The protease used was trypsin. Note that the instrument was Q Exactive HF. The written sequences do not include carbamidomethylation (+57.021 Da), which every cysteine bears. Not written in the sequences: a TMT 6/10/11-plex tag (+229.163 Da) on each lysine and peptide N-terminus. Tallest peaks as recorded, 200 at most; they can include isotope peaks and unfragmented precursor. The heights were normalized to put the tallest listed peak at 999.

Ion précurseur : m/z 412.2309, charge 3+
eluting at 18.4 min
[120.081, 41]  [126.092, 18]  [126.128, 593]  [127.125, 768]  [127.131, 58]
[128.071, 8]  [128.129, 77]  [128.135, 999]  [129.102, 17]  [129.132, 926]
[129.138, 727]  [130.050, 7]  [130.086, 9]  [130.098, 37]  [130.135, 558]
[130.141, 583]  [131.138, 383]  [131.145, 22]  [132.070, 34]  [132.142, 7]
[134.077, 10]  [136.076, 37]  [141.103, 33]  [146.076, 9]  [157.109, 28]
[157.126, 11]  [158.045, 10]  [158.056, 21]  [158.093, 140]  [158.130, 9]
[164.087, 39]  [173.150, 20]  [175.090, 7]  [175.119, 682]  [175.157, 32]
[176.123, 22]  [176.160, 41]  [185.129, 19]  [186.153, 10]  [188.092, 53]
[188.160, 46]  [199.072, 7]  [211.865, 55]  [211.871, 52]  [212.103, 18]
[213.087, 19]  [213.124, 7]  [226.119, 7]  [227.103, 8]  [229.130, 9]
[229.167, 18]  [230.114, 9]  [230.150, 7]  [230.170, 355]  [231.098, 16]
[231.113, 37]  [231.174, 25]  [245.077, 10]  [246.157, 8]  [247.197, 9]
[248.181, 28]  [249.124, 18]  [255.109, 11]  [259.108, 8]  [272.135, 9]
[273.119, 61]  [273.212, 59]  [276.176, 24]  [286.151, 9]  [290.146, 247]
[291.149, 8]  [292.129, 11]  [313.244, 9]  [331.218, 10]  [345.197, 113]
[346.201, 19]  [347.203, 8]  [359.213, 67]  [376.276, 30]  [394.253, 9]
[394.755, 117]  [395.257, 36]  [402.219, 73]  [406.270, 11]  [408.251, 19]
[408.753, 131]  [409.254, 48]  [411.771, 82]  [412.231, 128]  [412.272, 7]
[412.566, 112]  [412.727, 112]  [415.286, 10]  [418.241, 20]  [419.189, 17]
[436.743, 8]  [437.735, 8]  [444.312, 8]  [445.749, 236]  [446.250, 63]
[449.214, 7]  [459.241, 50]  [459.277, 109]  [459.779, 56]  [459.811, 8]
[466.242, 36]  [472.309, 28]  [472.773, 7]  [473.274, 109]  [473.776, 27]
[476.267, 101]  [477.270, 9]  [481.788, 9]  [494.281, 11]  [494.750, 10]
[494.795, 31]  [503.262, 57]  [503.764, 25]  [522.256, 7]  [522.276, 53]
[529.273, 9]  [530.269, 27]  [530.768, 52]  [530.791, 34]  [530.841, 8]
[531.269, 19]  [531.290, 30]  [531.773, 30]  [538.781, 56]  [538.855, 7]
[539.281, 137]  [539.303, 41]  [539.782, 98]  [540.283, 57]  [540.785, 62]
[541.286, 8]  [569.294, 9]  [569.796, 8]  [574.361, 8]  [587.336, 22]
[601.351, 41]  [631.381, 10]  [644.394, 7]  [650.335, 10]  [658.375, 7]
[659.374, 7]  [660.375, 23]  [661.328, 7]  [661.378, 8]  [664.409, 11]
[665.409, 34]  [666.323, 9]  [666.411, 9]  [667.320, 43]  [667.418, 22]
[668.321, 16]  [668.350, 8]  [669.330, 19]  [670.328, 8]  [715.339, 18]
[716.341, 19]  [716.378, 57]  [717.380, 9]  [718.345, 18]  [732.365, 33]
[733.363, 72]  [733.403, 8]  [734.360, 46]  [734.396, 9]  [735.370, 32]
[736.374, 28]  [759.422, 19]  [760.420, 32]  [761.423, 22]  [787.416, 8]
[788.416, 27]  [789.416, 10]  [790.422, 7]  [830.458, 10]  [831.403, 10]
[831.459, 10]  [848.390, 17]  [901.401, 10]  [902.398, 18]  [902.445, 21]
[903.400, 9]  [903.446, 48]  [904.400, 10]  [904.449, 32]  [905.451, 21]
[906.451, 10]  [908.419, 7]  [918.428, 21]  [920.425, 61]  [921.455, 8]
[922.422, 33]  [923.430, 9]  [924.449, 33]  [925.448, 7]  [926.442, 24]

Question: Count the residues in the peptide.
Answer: Length: 7 residues.

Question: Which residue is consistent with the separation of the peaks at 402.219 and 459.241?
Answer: That is a gap of 57.022, so it matches glycine (G) (residue mass 57.021).

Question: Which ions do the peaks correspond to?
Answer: 175.119 y1 +R, 290.146 y2 +D, 419.189 y3 +E, 445.749 y6(2+) +GGK, 345.197 b1 +D, 402.219 b2 +G, 459.241 b3 +G, 408.753 b4(2+) +K, 473.274 b5(2+) +E, 530.791 b6(2+) +D, 157.109 y1-18, 158.093 y1-17, 272.135 y2-18, 273.119 y2-17, 759.422 y4-17, 436.743 y6-18(2+), 522.276 b6-17(2+), 412.231 p(3+), 472.309 int(GGK), 601.351 int(GGKE), 230.170 intact tag, 126.128 reporter ion, 127.125 reporter ion, 127.131 reporter ion, 128.129 reporter ion, 128.135 reporter ion, 129.132 reporter ion, 129.138 reporter ion, 130.135 reporter ion, 130.141 reporter ion, 131.138 reporter ion, 131.145 reporter ion, 132.142 reporter ion isotope, 176.123 y1 isotope, 231.174 intact tag isotope, 291.149 y2 isotope, 346.201 b1 isotope, 347.203 b1 2nd isotope, 409.254 b4(2+) isotope, 412.566 p(3+) isotope, 446.250 y6(2+) isotope, 473.776 b5(2+) isotope, 531.290 b6(2+) isotope

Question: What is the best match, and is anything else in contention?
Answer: DGGKEDR, 0.99

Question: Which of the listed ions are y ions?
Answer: y1, y2, y3 and y6.

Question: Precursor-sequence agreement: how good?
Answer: Theory gives m/z 412.2312; the error is then -0.8 ppm.

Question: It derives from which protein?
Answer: High mobility group nucleosome-binding domain-containing protein 5 (Hmgn5, Q9JL35), residues 356 to 362.

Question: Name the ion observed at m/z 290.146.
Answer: The peak at m/z 290.146 is y2: the last 2 residues (DR), charge 1+.